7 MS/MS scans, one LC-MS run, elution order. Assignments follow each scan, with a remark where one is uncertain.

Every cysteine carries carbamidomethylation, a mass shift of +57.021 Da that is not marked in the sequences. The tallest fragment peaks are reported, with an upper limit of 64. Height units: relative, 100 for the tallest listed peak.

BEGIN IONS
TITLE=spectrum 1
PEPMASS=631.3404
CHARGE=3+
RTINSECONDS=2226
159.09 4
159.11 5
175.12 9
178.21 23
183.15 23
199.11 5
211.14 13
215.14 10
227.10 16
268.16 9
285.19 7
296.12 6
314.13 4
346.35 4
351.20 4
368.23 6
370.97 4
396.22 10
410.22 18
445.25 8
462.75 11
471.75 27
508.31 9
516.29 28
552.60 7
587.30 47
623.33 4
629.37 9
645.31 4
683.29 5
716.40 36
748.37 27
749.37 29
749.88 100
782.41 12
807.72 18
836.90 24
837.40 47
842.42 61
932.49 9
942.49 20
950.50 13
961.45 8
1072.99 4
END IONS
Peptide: ELGWKPAPAPESIAQAAR (0.90)
Monoisotopic mass: 1890.9952 Da | Explained intensity: 28% | Order taken from the database: E1-A7, P8-A9, P10-E11, Q15-A17
Interpreted peaks: 716.40 (y7) | 516.29 (y5) | 471.75 (y9²⁺) | 942.49 (y9) | 950.50 (b9) | 782.41 (b7) | 462.75 (y9-H2O²⁺) | 215.14 (a2) | 175.12 (y1) | 629.37 (y6) | 932.49 (b9-H2O) | 445.25 (y4) | 296.12 (int(PES-H2O)) | 314.13 (int(PES)) | 159.09 (immonium W)

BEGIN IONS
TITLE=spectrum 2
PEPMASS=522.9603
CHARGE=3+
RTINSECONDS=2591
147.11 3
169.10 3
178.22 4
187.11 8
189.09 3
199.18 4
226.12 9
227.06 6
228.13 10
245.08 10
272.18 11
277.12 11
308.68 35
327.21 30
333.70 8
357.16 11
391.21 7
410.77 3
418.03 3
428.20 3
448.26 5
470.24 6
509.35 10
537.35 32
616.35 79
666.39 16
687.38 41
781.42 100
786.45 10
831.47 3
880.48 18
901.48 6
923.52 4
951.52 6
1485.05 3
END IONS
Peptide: RGLPIEDVAPAGMLK (0.99)
Monoisotopic mass: 1565.8599 Da | Explained intensity: 87% | Order taken from the database: R1-L3, P4-I5, P10-A11, G12-L14
Interpreted peaks: 781.42 (b7) | 616.35 (y6) | 687.38 (y7) | 308.68 (y6²⁺) | 537.35 (b5) | 327.21 (b3) | 880.48 (b8) | 666.39 (b6) | 357.16 (int(PAGM)) | 509.35 (a5) | 786.45 (y8) | 245.08 (int(ED)) | 226.12 (int(PAG)) | 333.70 (b6²⁺) | 391.21 (b7²⁺) | 227.06 (int(ED-H2O)) | 901.48 (y9) | 470.24 (int(PAGML)) | 951.52 (b9) | 448.26 (y4) | 923.52 (a9) | 147.11 (y1) | 169.10 (int(AP))

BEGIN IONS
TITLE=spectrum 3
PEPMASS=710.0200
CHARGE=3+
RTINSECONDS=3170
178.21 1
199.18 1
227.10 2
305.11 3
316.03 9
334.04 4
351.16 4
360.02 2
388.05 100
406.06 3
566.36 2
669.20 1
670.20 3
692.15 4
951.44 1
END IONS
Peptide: LISSDCVAAVFGGWTSSSRK (0.60)
Interpreted peaks: 199.18 (a2) | 951.44 (y18²⁺)

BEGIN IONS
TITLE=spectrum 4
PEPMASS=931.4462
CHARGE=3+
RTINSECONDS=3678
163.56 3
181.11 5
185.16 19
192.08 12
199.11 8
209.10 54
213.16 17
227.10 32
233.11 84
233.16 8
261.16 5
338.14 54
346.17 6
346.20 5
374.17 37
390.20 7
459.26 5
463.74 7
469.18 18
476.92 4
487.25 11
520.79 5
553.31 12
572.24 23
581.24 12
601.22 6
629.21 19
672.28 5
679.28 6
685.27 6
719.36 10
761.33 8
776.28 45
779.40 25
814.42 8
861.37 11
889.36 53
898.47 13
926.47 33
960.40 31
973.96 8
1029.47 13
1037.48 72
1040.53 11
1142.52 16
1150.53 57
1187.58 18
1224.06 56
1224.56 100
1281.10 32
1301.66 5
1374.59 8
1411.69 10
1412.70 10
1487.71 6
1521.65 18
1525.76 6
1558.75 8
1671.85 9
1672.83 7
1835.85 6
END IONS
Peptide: AHEMCFIANSVNFPVRAEPEFIVD (0.99)
Monoisotopic mass: 2791.3098 Da | Explained intensity: 75% | Order taken from the database: A1-H2, N9-S10, V11-N12, P14-E18, P19-E20, V23-D24
Interpreted peaks: 1224.56 (b21²⁺ 13C) | 233.11 (y2) | 1037.48 (b18²⁺) | 1150.53 (b20²⁺) | 1224.06 (b21²⁺) | 209.10 (b2) | 338.14 (b3) | 889.36 (b7) | 776.28 (b6) | 374.17 (int(PEF)) | 227.10 (int(EP)) | 960.40 (b8) | 572.24 (b10-H2O²⁺) | 629.21 (b5) | 185.16 (int(IV-CO)) | 469.18 (b4) | 1521.65 (b13) | 213.16 (int(IV)) | 581.24 (b10²⁺) | 553.31 (int(PVRAE)) | 487.25 (int(PEFI)) | 861.37 (a7) | 719.36 (y6) | 761.33 (b13²⁺) | 1374.59 (b12) | 233.16 (int(FI-CO)) | 199.11 (int(EP-CO)) | 390.20 (int(EFI)) | 679.28 (b12-NH3²⁺) | 601.22 (a5) | 261.16 (int(FI)) | 346.20 (y3) | 181.11 (a2)

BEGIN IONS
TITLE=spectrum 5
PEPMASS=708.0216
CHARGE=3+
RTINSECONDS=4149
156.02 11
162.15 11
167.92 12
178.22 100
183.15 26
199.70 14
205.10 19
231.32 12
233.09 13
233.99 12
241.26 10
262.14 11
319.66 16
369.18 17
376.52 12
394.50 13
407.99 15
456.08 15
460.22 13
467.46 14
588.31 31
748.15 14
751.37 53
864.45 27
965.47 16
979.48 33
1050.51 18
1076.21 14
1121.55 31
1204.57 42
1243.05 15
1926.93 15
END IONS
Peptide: MTPAAESVTIAADLYENAVR (0.90)
Monoisotopic mass: 2121.0412 Da | Explained intensity: 36% | Order taken from the database: M1-T2, P3-I10, E16-R20
Interpreted peaks: 751.37 (y6) | 979.48 (y8) | 588.31 (y5) | 1121.55 (y10) | 864.45 (y7) | 205.10 (a2) | 1050.51 (y9) | 369.18 (int(PAAE)) | 233.09 (b2)

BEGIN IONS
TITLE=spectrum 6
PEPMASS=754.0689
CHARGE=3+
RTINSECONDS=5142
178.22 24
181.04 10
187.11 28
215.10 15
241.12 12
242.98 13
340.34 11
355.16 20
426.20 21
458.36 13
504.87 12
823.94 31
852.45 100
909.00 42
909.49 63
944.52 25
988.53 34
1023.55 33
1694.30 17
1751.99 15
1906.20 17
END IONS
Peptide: DVASAIGGLATEVFEIGDIARR (0.60)
Interpreted peaks: 852.45 (y16²⁺) | 909.49 (y17²⁺ 13C) | 909.00 (y17²⁺) | 1023.55 (y20²⁺) | 823.94 (y15²⁺) | 187.11 (a2) | 944.52 (y18²⁺) | 426.20 (b5-H2O) | 355.16 (b4-H2O) | 215.10 (b2)

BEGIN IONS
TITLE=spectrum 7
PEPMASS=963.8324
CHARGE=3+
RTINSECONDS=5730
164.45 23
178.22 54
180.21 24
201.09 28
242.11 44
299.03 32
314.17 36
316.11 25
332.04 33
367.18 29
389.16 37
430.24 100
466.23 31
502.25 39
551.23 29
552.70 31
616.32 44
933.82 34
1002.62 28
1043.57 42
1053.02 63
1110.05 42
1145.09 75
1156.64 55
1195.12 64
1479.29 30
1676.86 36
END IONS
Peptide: STAELVALGEEIYDEIIADKIWPGTR (0.90)
Monoisotopic mass: 2888.4808 Da | Explained intensity: 53% | Order taken from the database: S1-E4, A7-L8, G9-I12, Y13-I16, I17-I21, P23-R26
Interpreted peaks: 430.24 (y4) | 1145.09 (y20²⁺) | 1053.02 (y18²⁺) | 1156.64 (y10) | 616.32 (y5) | 242.11 (b3-H2O) | 502.25 (b5) | 389.16 (b4) | 1676.86 (y14) | 314.17 (int(AEL)) | 201.09 (int(AE)) | 316.11 (int(GEE))

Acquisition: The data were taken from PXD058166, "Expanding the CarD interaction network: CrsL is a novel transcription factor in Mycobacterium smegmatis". This one is from Mycolicibacterium smegmatis. Conditions of this sample: material: cells; genotype: ApeB-FLAG; treatment: anhydrotetracycline induction; dose: 10 ng/mL anhydrotetracycline; time: stationary phase (24 h); medium: Middlebrook 7H9 with 0.2% glycerol and 0.05% Tween 80; extract: anti-FLAG immunoprecipitation eluate. Protease for the digest: trypsin. These are HCD spectra acquired on Orbitrap Fusion Lumos.